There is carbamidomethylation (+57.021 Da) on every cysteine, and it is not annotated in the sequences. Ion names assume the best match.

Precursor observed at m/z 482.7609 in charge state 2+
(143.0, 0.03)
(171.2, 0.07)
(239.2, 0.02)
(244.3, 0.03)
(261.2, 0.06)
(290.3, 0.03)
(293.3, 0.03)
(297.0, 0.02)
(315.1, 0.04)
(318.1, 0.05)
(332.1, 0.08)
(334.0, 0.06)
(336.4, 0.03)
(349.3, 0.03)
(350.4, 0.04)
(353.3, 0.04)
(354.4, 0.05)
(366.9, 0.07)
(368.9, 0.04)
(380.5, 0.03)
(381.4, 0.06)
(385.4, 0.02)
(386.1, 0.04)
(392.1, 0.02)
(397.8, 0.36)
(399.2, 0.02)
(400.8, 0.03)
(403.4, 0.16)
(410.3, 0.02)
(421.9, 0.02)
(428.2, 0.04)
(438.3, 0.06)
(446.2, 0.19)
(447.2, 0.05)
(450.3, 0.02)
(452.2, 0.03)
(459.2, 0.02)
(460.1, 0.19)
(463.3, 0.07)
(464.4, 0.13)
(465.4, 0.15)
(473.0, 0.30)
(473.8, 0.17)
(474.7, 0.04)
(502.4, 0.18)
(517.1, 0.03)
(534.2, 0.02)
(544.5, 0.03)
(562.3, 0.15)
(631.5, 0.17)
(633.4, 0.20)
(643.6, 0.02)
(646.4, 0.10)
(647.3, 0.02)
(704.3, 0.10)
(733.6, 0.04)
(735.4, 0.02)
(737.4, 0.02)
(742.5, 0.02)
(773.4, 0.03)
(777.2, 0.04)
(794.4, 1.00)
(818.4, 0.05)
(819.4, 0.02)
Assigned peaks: b2 at 171.2, y2 at 261.2, y3 at 332.1, y7 2+ at 397.8, y4 at 403.4, b4 at 463.3, y5 at 502.4, b5 at 562.3, y6 at 631.5, b6 at 633.4, b7 at 704.3, y7 at 794.4, b8 at 818.4, b8 iso1 at 819.4
Potential peptides:
- AVYEVAANK - 0.99
Modifications: none
Molecular formula: C43H69N11O14
Matched intensity: 50%
Bonds covered: 7 of 8
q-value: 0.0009
Protein match: GMC oxidoreductase (M408DRAFT_23834, A0A0C3B8J7)
Location: 435-443
Protein's organism: Serendipita vermifera

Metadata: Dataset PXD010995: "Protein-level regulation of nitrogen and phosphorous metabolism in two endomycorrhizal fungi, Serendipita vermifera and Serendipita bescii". The sample was sourced from Serendipita vermifera MAFF 305830. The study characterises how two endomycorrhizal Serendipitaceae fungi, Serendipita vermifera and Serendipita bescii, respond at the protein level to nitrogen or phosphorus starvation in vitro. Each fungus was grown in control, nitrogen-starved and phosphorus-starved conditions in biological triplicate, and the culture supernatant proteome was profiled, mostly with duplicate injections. Sample details: method: 2D LC-MS/MS, LTQ Orbitrap. The sample was digested using trypsin. Fragments were measured at unit resolution, so match them within 0.5 m/z.